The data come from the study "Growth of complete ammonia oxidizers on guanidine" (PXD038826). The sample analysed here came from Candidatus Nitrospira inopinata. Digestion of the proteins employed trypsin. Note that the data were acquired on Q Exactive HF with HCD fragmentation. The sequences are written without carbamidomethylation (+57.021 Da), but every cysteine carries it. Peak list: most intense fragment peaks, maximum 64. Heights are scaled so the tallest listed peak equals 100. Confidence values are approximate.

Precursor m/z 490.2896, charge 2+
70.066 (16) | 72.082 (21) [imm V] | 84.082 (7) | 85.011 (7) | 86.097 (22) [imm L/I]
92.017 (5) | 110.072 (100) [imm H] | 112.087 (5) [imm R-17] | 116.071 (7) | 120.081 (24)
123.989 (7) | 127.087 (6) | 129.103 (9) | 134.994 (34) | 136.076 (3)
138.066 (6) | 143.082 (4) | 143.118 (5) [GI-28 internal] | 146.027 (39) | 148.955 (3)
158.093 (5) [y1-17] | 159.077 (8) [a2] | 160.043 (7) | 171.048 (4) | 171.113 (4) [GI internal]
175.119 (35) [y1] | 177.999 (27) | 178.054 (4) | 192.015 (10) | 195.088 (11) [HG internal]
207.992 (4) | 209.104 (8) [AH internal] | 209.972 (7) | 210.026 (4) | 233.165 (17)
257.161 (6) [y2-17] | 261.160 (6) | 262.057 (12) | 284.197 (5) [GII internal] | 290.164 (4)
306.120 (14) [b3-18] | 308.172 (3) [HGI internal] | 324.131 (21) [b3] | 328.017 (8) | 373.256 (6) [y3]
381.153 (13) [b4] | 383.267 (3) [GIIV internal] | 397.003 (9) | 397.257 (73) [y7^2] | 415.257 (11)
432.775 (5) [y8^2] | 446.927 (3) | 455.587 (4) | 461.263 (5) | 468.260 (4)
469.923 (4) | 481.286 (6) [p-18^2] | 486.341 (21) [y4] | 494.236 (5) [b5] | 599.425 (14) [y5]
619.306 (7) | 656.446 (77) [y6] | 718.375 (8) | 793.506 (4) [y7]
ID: DAHGIIVVR (99%)
Modified residues: none; Calculated monoisotopic mass: 978.5611 Da; Error: +3.7 ppm; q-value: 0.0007; Protein match: Uncharacterized protein (NITINOP_0053, A0A0S4KRL7); Species: Candidatus Nitrospira; Neutral mass: 978.565 Da